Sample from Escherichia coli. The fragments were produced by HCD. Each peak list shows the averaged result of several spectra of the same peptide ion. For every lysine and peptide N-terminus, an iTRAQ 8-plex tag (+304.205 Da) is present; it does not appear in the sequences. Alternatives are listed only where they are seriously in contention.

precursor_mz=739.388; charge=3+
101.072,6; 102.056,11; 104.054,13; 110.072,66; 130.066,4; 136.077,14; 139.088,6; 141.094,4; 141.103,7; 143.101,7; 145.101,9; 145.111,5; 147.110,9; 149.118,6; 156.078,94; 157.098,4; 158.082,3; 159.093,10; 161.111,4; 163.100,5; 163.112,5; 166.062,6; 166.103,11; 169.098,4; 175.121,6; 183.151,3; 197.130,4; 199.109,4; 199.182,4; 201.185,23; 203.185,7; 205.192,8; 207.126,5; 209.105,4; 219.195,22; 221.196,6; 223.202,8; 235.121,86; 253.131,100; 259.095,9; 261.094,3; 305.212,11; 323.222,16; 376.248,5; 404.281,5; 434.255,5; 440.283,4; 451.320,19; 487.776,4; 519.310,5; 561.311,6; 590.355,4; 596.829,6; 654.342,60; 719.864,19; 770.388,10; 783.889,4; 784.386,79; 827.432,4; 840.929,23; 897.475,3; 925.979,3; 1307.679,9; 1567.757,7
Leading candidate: ERPGVMFADMELIGIPH (99%)
Intensity explained: 67% | Bond coverage: 13 of 16 | Residues whose order the peaks leave open: P3-M6
Assignments:
- y1, 156.078
- y2, 253.131
- b1, 434.255
- b2, 590.355
- b6 2+, 487.776
- b7 2+, 561.311
- b8 2+, 596.829
- b9, 1307.679
- b9 2+, 654.342
- b10 2+, 719.864
- b11, 1567.757
- b11 2+, 784.386
- b12 2+, 840.929
- b13 2+, 897.475
- b14 2+, 925.979
- y2-H2O, 235.121
- int. GV, 157.098
- int. ME, 261.094
- Imm-E, 102.056
- Imm-M, 104.054
- Imm-H, 110.072
- whole tag, 305.212